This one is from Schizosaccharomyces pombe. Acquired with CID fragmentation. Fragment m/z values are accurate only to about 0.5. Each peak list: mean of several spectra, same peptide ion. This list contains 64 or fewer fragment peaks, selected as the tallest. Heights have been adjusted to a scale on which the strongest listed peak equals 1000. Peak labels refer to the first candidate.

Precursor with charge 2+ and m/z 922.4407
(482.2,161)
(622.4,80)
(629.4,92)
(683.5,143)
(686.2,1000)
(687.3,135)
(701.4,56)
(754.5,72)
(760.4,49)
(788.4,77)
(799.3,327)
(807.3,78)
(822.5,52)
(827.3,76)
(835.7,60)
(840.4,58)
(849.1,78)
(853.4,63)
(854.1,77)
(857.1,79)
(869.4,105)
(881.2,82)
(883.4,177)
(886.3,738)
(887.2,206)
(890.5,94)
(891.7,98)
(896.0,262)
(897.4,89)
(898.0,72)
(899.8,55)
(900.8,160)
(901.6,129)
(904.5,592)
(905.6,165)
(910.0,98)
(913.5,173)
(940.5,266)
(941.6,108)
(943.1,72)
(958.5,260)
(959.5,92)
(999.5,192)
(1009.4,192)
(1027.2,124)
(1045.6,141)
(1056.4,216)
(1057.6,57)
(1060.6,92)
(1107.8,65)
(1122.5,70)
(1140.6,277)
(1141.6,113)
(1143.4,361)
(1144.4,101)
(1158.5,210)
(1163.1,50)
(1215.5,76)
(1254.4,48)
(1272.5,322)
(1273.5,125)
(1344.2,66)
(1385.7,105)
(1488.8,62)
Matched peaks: 482.2 [y_4] | 686.2 [y_6 +GM[Oxidation]] | 799.3 [y_7 +I] | 886.3 [y_8 +S] | 999.5 [y_9 +L] | 1056.4 [y_10 +G] | 1143.4 [y_11 +S] | 1272.5 [y_12 +E] | 1385.7 [y_13 +I] | 807.3 [y_15++ +DL] | 701.4 [b_6] | 788.4 [b_7 +S] | 958.5 [b_9 +GL] | 1158.5 [b_11 +SI] | 1215.5 [b_12 +G] | 869.4 [y_8-NH3] | 1254.4 [y_12-H2O] | 827.3 [b_8-H2O] | 760.4 [a_7] | 913.5 [precursor-H2O++] | 687.3 [y_6 M+1] | 887.2 [y_8 M+1] | 959.5 [b_9 M+1] | 1057.6 [y_10 M+1] | 1144.4 [y_11 M+1] | 1273.5 [y_12 M+1]
Candidate sequences:
1. TEDLIESGLSIGM[Oxidation]GSYR (0.99)
PTMs: oxidation on M13
Share of listed intensity explained: 54%
Backbone bonds with an ion: 11 of 16
Order not fixed by the main ion series: T1-E2, D3-L4, G14-R17